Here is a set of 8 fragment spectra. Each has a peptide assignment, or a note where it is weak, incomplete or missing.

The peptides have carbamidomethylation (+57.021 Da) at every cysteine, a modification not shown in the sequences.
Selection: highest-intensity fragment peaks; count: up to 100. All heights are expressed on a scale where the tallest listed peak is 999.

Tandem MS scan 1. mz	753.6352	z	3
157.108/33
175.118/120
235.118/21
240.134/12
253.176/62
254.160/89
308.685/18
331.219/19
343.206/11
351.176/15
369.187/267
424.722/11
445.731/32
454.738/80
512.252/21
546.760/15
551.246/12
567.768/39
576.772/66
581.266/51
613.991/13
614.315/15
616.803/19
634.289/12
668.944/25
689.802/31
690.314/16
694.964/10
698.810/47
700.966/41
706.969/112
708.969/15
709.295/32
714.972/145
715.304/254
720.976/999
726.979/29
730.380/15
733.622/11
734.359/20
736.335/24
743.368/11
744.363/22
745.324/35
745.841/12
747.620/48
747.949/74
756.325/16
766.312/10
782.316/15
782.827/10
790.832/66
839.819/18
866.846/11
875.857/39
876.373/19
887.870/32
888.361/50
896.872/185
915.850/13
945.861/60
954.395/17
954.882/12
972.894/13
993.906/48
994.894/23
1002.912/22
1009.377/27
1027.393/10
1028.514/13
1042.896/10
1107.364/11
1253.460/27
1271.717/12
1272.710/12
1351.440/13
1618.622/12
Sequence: RPDPDS[Phospho]DEDEDYERERR
Conf.: 0.99
Could also be: -
Formula: C86H132N29O41P
Matched intensity: 64%
Backbone bonds with an ion: 12 of 16
Source protein: Splicing factor 45 (Rbm17, Q8JZX4)
Observed mass: 2257.884 Da
Interpreted peaks:
- 720.976: p-H3PO4^3
- 369.187: b(3)
- 896.872: y(14)-H3PO4^2
- 175.118: y(1)
- 254.160: b(2)
- 454.738: y(6)^2
- 576.772: y(8)^2
- 790.832: y(12)-H3PO4^2
- 945.861: y(14)^2
- 581.266: b(5)
- 993.906: b(16)-H3PO4^2
- 698.810: y(10)^2
- 567.768: y(8)-H2O^2
- 157.108: y(1)-H2O
- 445.731: y(6)-H2O^2
- 689.802: y(10)-H2O^2
- 1009.377: b(9)-H3PO4
- 1253.460: b(11)-H3PO4
- 1002.912: y(16)-H3PO4^2
- 512.252: y(7)^2
- 331.219: y(2)
- 308.685: y(4)^2
- 839.819: y(12)^2
- 954.395: y(15)-H3PO4^2
- 756.325: y(11)^2
- 690.314: y(10)-H2O^2 13C
- 351.176: b(3)-H2O
- 915.850: b(15)-H3PO4^2
- 1351.440: b(11)
- 954.882: y(15)-H3PO4^2 13C
- 634.289: y(9)^2
- 1107.364: b(9)
- 1042.896: b(16)^2

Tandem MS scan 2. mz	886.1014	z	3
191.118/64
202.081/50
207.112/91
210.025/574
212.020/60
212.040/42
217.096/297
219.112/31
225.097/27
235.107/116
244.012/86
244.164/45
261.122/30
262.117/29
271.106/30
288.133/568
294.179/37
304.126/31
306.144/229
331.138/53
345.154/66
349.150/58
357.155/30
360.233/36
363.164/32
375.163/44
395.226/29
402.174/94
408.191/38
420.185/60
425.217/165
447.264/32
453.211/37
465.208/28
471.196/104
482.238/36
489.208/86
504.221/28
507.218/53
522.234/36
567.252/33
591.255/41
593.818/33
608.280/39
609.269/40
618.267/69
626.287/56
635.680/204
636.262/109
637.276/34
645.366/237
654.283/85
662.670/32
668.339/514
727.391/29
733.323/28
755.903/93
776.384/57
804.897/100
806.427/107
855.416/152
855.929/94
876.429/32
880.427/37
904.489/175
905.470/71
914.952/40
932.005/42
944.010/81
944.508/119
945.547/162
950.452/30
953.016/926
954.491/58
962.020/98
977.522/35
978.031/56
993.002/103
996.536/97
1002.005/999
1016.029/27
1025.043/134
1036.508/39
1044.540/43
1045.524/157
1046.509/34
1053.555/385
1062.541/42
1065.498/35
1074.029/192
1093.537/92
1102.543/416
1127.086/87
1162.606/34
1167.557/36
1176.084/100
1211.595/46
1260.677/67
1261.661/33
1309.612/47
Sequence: FSAFGGSPPVTGPGSASALRS[Phospho]PTSGKR
Conf.: 0.80
Could also be: FSAFGGSPPVTGPGS[Phospho]ASALRSPTSGKR (0.10); FSAFGGSPPVTGPGSAS[Phospho]ALRSPTSGKR (0.10)
Source protein: DNA-directed RNA polymerase I subunit RPA34 (Polr1g, Q76KJ5)
Observed mass: 2655.282 Da
Interpreted peaks, assuming the first:
- 1002.005: y(20)^2
- 953.016: y(20)-H3PO4^2
- 288.133: b(3)-H2O
- 1102.543: y(23)^2
- 1053.555: y(23)-H3PO4^2
- 217.096: b(2)-H2O
- 645.366: y(6)
- 306.144: b(3)
- 1074.029: y(22)^2
- 904.489: y(19)-H3PO4^2
- 425.217: a(4)
- 1045.524: y(21)^2
- 855.416: y(17)^2
- 1025.043: y(22)-H3PO4^2
- 235.107: b(2)
- 806.427: y(17)-H3PO4^2
- 993.002: y(20)-H2O^2
- 1176.084: y(24)^2
- 804.897: y(16)^2
- 996.536: y(21)-H3PO4^2
- 855.929: y(17)^2 13C
- 755.903: y(16)-H3PO4^2
- 1093.537: y(23)-H2O^2
- 207.112: a(2)
- 1127.086: y(24)-H3PO4^2
- 654.283: b(7)
- 191.118: int(AF-CO)
- 349.150: int(FGGS)
- 776.384: y(15)^2
- 626.287: a(7)
- 202.081: int(GGS)
- 1211.595: y(25)^2
- 1036.508: y(21)-H2O^2
- 294.179: int(PPV)
- 880.427: p-NH3^3
- 453.211: b(4)
- 360.233: y(3)
- 1167.557: y(24)-NH3^2
- 1162.606: y(25)-H3PO4^2
- 567.252: b(6)
- 447.264: y(4)
- 363.164: int(SAFG)
- 219.112: int(AF)
- 950.452: y(8)-H2O
- 395.226: int(PPVT)
- 262.117: int(FGG)
- 727.391: y(15)-H3PO4^2
- 733.323: b(8)-H2O

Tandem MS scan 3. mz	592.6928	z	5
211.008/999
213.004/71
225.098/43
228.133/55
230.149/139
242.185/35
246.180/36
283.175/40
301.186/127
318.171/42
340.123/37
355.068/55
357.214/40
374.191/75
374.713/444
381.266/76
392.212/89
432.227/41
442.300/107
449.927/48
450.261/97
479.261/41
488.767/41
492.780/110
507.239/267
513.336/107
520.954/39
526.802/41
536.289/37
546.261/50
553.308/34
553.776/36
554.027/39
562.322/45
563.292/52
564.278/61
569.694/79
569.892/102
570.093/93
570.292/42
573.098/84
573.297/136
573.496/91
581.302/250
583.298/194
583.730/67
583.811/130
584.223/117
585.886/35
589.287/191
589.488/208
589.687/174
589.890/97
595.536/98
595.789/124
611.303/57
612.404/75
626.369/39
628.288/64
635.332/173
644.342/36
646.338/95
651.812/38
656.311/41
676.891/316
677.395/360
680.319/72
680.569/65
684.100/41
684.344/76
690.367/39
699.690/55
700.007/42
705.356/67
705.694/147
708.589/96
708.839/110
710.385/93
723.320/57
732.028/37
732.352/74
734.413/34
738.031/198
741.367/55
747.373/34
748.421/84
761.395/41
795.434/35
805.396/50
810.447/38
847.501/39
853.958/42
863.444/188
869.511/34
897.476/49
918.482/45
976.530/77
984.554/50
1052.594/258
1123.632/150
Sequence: KIDSHPS[Phospho]PSHSSTVKDSLIDLKDSSAK
Conf.: 0.90
Could also be: KIDSHPSPS[Phospho]HSSTVKDSLIDLKDSSAK (0.05)
Formula: C122H204N35O48P
Matched intensity: 35%
Backbone bonds with an ion: 16 of 26
Source protein: THO complex subunit 2 (Thoc2, B1AZI6)
Observed mass: 2958.428 Da
Interpreted peaks, assuming the first:
- 374.713: y(7)^2
- 507.239: y(5)
- 581.302: b(5)
- 589.488: p-NH3^5 13C
- 589.287: p-NH3^5
- 863.444: y(8)
- 589.687: p-NH3^5 13C2
- 635.332: y(6)
- 705.694: y(20)^3
- 573.297: p-H3PO4^5 13C
- 589.890: p-NH3^5 13C3
- 646.338: y(12)^2
- 710.385: y(13)^2
- 573.496: p-H3PO4^5 13C2
- 392.212: y(4)
- 748.421: y(7)
- 573.098: p-H3PO4^5
- 976.530: y(9)
- 564.278: b(5)-NH3
- 563.292: b(5)-H2O
- 897.476: y(17)^2
- 853.958: y(16)^2
- 318.171: y(6)^2
- 432.227: y(8)^2
- 488.767: y(9)^2
- 357.214: b(3)
- 810.447: y(15)^2
- 340.123: int(DSH)
- 644.342: y(18)^3
- 242.185: b(2)
- 747.373: b(7)-H3PO4
- 553.308: a(5)

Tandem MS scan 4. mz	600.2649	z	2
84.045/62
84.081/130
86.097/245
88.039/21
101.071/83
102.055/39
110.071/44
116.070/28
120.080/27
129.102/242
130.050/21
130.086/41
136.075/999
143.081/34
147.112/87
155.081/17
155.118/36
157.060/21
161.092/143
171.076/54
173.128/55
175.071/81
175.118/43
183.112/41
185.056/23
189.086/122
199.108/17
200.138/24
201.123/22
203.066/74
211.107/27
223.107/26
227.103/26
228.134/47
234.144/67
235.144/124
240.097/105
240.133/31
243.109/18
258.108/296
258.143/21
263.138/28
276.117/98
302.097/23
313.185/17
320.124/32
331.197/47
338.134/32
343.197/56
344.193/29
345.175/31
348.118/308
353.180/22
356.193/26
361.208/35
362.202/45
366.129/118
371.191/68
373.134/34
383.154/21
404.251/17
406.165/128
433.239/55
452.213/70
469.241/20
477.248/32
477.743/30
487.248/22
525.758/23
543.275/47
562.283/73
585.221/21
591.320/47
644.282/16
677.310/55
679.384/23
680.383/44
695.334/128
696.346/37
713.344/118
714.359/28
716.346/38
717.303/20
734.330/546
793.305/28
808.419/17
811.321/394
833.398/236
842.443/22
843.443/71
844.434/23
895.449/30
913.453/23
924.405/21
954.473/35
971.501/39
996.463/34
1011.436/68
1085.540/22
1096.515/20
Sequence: TSSLPESS[Phospho]PSK
Conf.: 0.65
Could also be: TSSLPES[Phospho]SPSK (0.35)
Source protein: LIM domain and actin-binding protein 1 (Lima1, Q9ERG0)
Observed mass: 1198.515 Da
Interpreted peaks, assuming the first:
- 811.321: y(7)
- 258.108: b(3)-H2O
- 86.097: L/I immonium
- 129.102: y(1)-H2O
- 161.092: a(2)
- 84.081: K-NH3 immonium
- 406.165: y(7)^2
- 189.086: b(2)
- 713.344: y(7)-H3PO4
- 276.117: b(3)
- 147.112: y(1)
- 1011.436: y(9)
- 371.191: b(4)-H2O
- 234.144: y(2)
- 84.045: E-H2O immonium
- 171.076: b(2)-H2O
- 331.197: y(3)
- 130.086: y(1)-NH3
- 102.055: E immonium
- 793.305: y(7)-H2O
- 714.359: y(7)-H3PO4 13C
- 913.453: y(9)-H3PO4
- 487.248: y(5)-H3PO4
- 585.221: y(5)
- 924.405: y(8)
- 313.185: y(3)-H2O

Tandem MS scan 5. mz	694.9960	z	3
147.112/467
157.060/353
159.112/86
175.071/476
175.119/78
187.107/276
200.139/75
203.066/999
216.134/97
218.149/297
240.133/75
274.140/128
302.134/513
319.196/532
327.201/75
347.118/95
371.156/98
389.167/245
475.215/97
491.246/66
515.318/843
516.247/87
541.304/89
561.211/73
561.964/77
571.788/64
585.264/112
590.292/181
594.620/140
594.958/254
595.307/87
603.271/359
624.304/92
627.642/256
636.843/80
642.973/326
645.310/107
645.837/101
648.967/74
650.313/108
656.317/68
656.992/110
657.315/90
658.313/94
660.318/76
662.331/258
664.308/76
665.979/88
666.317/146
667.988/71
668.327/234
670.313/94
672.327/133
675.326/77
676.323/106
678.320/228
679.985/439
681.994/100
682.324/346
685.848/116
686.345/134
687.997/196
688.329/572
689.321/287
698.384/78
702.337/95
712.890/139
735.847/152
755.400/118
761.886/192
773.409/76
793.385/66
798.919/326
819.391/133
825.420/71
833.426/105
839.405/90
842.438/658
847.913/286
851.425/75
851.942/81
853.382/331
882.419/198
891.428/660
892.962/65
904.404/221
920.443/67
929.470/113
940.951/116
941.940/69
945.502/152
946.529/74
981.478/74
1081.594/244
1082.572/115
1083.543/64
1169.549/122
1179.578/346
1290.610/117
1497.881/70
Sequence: SDVSGDSKQPTKGNS[Phospho]PVTAK
Conf.: 0.99
Could also be: -
Formula: C82H140N25O36P
Matched intensity: 65%
Backbone bonds with an ion: 14 of 19
Source protein: p21-activated protein kinase-interacting protein 1 (Pak1ip1, Q9DCE5)
Observed mass: 2081.966 Da
Interpreted peaks:
- 203.066: b(2)
- 515.318: y(5)
- 891.428: y(17)^2
- 842.438: y(17)-H3PO4^2
- 319.196: y(3)
- 302.134: b(3)
- 175.071: a(2)
- 147.112: y(1)
- 1179.578: y(11)
- 682.324: y(6)
- 853.382: y(8)
- 798.919: y(16)-H3PO4^2
- 218.149: y(2)
- 689.321: p-NH3^3
- 847.913: y(16)^2
- 187.107: int(VS)
- 662.331: p-H3PO4^3
- 627.642: y(18)^3
- 594.958: y(17)^3 13C
- 389.167: b(4)
- 1081.594: y(11)-H3PO4
- 904.404: b(9)
- 882.419: y(17)-H2O^2
- 761.886: y(14)^2
- 590.292: y(11)^2
- 735.847: b(15)-H3PO4^2
- 666.317: y(19)^3 13C
- 594.620: y(17)^3
- 712.890: y(14)-H3PO4^2
- 819.391: y(15)^2
- 274.140: a(3)
- 755.400: y(8)-H3PO4
- 1290.610: y(12)-NH3
- 940.951: y(18)^2
- 645.310: y(12)-H2O^2
- 371.156: b(4)-H2O
- 216.134: int(SK)
- 347.118: int(SGDS)
- 839.405: y(16)-NH3^2
- 541.304: y(11)-H3PO4^2
- 665.979: y(19)^3
- 159.112: int(VS-CO)
- 698.384: y(7)-H3PO4
- 664.308: y(6)-H2O
- 327.201: int(PTK)
- 200.139: y(2)-H2O
- 981.478: y(9)
- 561.211: b(6)
- 491.246: y(9)^2

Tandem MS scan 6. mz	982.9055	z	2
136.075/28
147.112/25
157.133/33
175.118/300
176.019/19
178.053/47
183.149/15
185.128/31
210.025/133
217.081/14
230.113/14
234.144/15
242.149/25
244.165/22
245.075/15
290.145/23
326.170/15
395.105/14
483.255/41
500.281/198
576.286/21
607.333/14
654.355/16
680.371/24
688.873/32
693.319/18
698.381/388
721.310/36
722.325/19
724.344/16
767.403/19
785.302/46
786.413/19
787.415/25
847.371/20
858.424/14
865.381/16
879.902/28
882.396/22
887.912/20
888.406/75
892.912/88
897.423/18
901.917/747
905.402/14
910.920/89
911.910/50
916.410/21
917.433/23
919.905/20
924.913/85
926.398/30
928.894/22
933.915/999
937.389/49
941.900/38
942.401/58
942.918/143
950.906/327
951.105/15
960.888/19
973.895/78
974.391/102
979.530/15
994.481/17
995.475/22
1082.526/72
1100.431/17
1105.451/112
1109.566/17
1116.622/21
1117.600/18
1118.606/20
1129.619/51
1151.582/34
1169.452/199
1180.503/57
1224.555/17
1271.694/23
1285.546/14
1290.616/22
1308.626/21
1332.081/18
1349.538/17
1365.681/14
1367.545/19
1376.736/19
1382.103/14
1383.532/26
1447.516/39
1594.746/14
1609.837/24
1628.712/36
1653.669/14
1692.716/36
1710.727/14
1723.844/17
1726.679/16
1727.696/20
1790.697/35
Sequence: not identified
Observed mass: 1963.796 Da

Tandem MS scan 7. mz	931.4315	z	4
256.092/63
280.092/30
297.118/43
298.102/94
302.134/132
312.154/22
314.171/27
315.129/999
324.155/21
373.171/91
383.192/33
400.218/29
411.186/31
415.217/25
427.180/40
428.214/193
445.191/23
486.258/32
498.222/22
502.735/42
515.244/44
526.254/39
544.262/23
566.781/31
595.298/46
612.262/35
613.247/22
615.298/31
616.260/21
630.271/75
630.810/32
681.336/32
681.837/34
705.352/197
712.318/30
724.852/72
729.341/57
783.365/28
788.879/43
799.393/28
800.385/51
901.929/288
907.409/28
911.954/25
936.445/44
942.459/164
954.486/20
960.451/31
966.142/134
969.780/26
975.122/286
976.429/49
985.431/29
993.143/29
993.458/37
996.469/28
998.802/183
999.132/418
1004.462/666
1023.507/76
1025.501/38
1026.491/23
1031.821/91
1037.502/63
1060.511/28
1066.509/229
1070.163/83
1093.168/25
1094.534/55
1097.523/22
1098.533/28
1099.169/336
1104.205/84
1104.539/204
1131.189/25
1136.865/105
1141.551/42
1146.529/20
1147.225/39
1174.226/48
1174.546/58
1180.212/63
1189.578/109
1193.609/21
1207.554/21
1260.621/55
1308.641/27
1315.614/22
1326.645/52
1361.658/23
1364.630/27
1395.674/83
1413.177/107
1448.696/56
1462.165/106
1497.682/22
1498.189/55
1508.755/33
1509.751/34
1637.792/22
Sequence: NAEISDVAPVEETRELS[Phospho]PEQSTAGKPSDGSSALDR
Conf.: 0.98
Could also be: -
Formula: C149H245N44O65P
Matched intensity: 71%
Backbone bonds with an ion: 17 of 34
Source protein: Guanine nucleotide-binding protein-like 3 (Gnl3, Q8CI11)
Observed mass: 3721.697 Da
Interpreted peaks:
- 315.129: b(3)
- 1004.462: y(10)
- 999.132: y(28)^3 13C
- 1099.169: y(31)^3
- 901.929: y(18)^2
- 975.122: y(27)^3
- 705.352: y(7)
- 428.214: b(4)
- 998.802: y(28)^3
- 302.134: int(SDV)
- 1189.578: y(12)
- 1413.177: y(27)-H3PO4^2
- 1462.165: y(27)^2
- 1136.865: y(32)^3
- 298.102: b(3)-NH3
- 1031.821: y(29)^3
- 373.171: int(SDVA)
- 1070.163: y(30)^3
- 630.271: b(6)
- 724.852: y(15)^2
- 729.341: b(7)
- 1448.696: y(15)
- 1260.621: y(13)
- 1498.189: y(28)^2 13C
- 800.385: b(8)
- 976.429: y(19)-H2O^2
- 595.298: y(12)^2
- 515.244: b(5)
- 936.445: y(19)-H3PO4^2
- 297.118: b(3)-H2O
- 788.879: y(16)^2
- 502.735: y(10)^2
- 526.254: y(16)^3
- 612.262: b(6)-H2O
- 681.837: y(14)^2 13C
- 383.192: int(DVAP)
- 630.810: y(13)^2
- 681.336: y(14)^2
- 566.781: y(11)^2
- 411.186: b(4)-NH3
- 712.318: b(7)-NH3
- 400.218: a(4)
- 985.431: y(19)^2
- 907.409: y(9)
- 314.171: int(AEI)
- 415.217: int(ISDV)
- 911.954: b(17)-H3PO4^2
- 445.191: int(EISD)
- 1361.658: y(14)
- 613.247: b(6)-NH3
- 498.222: b(5)-NH3
- 1497.682: y(28)^2

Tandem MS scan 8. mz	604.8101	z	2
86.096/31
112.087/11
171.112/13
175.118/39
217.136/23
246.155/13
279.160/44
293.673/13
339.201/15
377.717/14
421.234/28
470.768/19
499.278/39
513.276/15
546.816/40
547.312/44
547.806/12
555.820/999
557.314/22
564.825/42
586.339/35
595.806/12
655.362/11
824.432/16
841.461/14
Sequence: LGVSVS[Phospho]PSRAR
Conf.: 0.98
Could also be: -
Formula: C47H86N17O18P
Matched intensity: 84%
Backbone bonds with an ion: 4 of 10
Source protein: Zinc finger CCCH domain-containing protein 18 (Zc3h18, Q0P678)
Observed mass: 1207.606 Da
Interpreted peaks:
- 555.820: p-H3PO4^2
- 175.118: y(1)
- 499.278: y(10)-H3PO4^2
- 586.339: y(5)
- 86.096: L/I immonium
- 421.234: y(8)-H3PO4^2
- 470.768: y(9)-H3PO4^2
- 339.201: b(4)-H2O
- 841.461: y(8)-H3PO4
- 377.717: y(7)-H3PO4^2
- 293.673: y(5)^2
- 246.155: y(2)
- 171.112: b(2)
- 595.806: p-H2O^2
- 655.362: y(6)-H3PO4
- 112.087: R-NH3 immonium

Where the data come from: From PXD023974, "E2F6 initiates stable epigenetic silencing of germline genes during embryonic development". Origin (species): Mus musculus. These spectra were measured on Q Exactive Plus.